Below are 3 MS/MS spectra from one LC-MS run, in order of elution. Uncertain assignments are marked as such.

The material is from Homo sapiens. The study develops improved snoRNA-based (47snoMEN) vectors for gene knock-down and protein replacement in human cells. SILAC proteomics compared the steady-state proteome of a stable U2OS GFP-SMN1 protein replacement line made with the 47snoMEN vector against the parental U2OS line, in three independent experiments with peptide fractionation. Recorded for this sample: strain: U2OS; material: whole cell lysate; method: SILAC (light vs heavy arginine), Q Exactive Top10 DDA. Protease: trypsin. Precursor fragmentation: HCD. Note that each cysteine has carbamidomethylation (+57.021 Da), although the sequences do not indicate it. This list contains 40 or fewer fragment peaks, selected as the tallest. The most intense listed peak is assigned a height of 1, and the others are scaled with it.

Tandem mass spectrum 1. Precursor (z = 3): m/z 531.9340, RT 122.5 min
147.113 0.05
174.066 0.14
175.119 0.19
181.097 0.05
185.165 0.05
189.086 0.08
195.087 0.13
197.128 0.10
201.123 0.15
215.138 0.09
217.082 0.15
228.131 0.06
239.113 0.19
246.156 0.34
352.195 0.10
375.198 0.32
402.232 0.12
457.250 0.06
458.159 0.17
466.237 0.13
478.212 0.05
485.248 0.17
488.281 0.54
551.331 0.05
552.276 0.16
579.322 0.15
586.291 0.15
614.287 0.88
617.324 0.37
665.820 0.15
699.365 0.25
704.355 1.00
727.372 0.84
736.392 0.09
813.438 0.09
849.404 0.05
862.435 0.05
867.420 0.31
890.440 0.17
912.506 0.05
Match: ARQEELYSELQ(+0.98)AR
Reliability: 99%
Not ruled out: none
Theoretical neutral mass: 1592.7794 Da
Peak labels:
- y6, 704.355
- b5, 614.287
- b6, 727.372
- y4, 488.281
- y5, 617.324
- y2, 246.156
- y3, 375.198
- y7, 867.420
- y1, 175.119
- b4, 485.248
- b7, 890.440
- a5, 586.291
- b11-H2O²⁺, 665.820
- internal SE, 217.082
- internal SE-CO, 189.086
- a4, 457.250
- a7, 862.435
- y7-H2O, 849.404

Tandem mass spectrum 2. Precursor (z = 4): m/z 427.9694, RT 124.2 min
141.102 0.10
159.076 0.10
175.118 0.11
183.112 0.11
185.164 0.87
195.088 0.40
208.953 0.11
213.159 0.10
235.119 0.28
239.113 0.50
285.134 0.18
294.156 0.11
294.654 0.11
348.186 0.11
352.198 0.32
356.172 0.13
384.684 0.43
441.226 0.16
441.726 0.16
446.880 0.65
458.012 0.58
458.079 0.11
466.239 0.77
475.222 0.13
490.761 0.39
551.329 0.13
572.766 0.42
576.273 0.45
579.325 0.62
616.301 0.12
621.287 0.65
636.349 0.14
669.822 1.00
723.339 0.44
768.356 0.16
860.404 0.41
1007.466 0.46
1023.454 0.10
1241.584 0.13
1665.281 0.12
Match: VLSAPPHFHFGQTN(+0.98)R
Reliability: 55%
Not ruled out: VLSAPPHFHFGQ(+0.98)TNR (confidence 45%)
The site of the modification is ambiguous.
Peak labels for the leading candidate:
- y11²⁺, 669.822
- a2, 185.164
- y10²⁺, 621.287
- y11³⁺, 446.880
- y8, 1007.466
- y5, 576.273
- y6, 723.339
- y9²⁺, 572.766
- y7, 860.404
- internal PH, 235.119
- internal HF, 285.134
- y10, 1241.584
- internal PPHFH, 616.301
- y1, 175.118
- b2, 213.159
- internal SA, 159.076

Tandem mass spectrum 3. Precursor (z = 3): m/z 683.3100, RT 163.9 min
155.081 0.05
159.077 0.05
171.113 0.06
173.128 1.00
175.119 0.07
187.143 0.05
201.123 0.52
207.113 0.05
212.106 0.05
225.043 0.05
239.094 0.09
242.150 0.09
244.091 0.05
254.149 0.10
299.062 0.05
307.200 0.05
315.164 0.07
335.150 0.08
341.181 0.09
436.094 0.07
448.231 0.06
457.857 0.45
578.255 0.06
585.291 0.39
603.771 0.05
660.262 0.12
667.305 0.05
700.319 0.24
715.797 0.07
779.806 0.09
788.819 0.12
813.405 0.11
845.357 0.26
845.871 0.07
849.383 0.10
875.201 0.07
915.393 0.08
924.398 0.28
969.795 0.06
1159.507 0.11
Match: SLGTIQ(+0.98)QCCDAIDHLCR
Reliability: 50%
Not ruled out: SLGTIQQ(+0.98)CCDAIDHLCR (confidence 40%)
The site of the modification is ambiguous.
Peak labels for the leading candidate:
- a2, 173.128
- b2, 201.123
- y4, 585.291
- y15²⁺, 924.398
- y13²⁺, 845.357
- y5, 700.319
- y12²⁺, 788.819
- y10²⁺, 660.262
- y9, 1159.507
- y6, 813.405
- b4-H2O, 341.181
- y12-H2O²⁺, 779.806
- y2, 335.150
- y15-H2O²⁺, 915.393
- y1, 175.119
- internal CCD, 436.094
- y3, 448.231
- internal LG, 171.113
- internal GT, 159.077